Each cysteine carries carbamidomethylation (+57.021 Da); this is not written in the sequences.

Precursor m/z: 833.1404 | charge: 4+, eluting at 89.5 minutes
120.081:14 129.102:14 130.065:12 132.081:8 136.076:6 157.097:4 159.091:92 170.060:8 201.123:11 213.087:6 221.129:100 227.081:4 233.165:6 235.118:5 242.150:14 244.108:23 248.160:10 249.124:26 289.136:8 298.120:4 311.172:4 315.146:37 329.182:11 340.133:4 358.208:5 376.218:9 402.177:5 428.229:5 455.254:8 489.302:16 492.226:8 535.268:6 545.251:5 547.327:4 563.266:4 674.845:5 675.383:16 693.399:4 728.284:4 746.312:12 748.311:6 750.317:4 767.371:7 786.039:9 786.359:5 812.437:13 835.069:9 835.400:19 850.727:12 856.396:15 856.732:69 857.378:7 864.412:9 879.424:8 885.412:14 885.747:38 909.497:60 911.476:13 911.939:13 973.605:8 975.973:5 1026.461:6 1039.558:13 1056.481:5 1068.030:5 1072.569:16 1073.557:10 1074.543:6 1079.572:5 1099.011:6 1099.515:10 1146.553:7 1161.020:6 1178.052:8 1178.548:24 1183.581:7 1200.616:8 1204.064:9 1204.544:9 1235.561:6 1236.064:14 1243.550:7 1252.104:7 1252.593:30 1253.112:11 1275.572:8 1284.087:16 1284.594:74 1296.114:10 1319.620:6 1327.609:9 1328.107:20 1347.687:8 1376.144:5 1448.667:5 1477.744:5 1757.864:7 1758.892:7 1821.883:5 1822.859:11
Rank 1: TFWGALSPDGTSCKPTM[+15.9949]EFQYPHWLQTK [near certain]
Elemental formula: C152H217N37O44S2; Theoretical neutral mass: 3328.5322 Da; Error: +0.1 ppm; Intensity explained: 57%; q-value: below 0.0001; Protein's organism: Toxoplasma gondii
Marked peaks: 221.129 (a2), 159.091 (imm. W), 909.497 (y7), 885.747 (y22 3+ 13C), 315.146 (internal-WGA), 249.124 (b2), 244.108 (internal-WG), 1328.107 (b23 2+), 1284.087 (y21 2+), 1072.569 (y8), 675.383 (y5), 489.302 (y4), 856.396 (y21 3+), 120.081 (imm. F), 242.150 (internal-LQ), 129.102 (y1-H2O), 1236.064 (y20 2+ 13C), 885.412 (y22 3+), 812.437 (y6), 201.123 (internal-LS), 329.182 (internal-GALS), 1099.515 (y17 2+ 13C), 248.160 (y2), 1327.609 (y22 2+), 376.218 (y3), 492.226 (b4), 289.136 (internal-CK), 1200.616 (y9), 455.254 (y7 2+), 1347.687 (y10), 1275.572 (y21-NH3 2+), 1178.052 (y19 2+), 1757.864 (y14-CH4SO), 1183.581 (y9-NH3), 213.087 (internal-PD), 1099.011 (y17 2+), 1235.561 (y20 2+), 535.268 (a5), 136.076 (imm. Y), 545.251 (b5-H2O), 428.229 (internal-WLQ), 235.118 (internal-PH), 358.208 (y3-H2O), 1821.883 (y14), 1056.481 (b19-H2O 2+), 563.266 (b5), 750.317 (internal-PTM[+15.9949]EFQ)

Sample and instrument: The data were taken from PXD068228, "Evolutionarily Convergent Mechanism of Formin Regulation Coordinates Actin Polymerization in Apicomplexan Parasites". Source organism: Toxoplasma gondii ME49. Conditions of this sample: strain: ME49; extract: in-gel tryptic digest. Digestion protease: trypsin. Analysis was carried out on Orbitrap Eclipse.